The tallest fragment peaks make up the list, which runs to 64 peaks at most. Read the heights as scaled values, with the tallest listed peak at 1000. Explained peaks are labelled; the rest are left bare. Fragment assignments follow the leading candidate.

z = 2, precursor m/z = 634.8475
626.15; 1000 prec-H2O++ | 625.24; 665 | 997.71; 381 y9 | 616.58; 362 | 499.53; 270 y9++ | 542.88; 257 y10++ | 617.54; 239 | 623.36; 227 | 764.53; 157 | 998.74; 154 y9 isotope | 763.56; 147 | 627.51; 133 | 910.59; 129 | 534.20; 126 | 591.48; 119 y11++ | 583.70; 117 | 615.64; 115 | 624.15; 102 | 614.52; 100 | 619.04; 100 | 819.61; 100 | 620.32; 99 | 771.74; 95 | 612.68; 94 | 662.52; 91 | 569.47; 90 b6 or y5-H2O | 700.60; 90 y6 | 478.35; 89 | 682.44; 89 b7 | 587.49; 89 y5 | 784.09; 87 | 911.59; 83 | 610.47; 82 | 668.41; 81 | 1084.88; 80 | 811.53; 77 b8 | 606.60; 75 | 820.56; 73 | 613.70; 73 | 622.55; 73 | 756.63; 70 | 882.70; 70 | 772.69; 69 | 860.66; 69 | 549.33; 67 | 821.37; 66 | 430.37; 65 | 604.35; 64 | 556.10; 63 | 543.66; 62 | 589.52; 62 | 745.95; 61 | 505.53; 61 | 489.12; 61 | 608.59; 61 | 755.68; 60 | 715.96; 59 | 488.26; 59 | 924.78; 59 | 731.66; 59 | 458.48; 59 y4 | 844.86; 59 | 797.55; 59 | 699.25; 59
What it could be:
#1 SPSPEAIELAVR: 99%
Elemental formula: C55H93N15O19
Cleavages seen: 6 of 11
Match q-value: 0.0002
Organism: Selaginella moellendorffii
Measured neutral mass: 1267.680 Da
Order taken from the database: P4-A6, L9-R12

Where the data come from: The material is from Selaginella moellendorffii. Sample conditions: run type: fraction series; material: green tissue; extract: native protein extract, size exclusion chromatography; fraction: SEC fraction 04. Protease for the digest: trypsin. Acquired on Orbitrap Fusion Lumos. Fragments were measured at unit resolution, so match them within 0.5 m/z.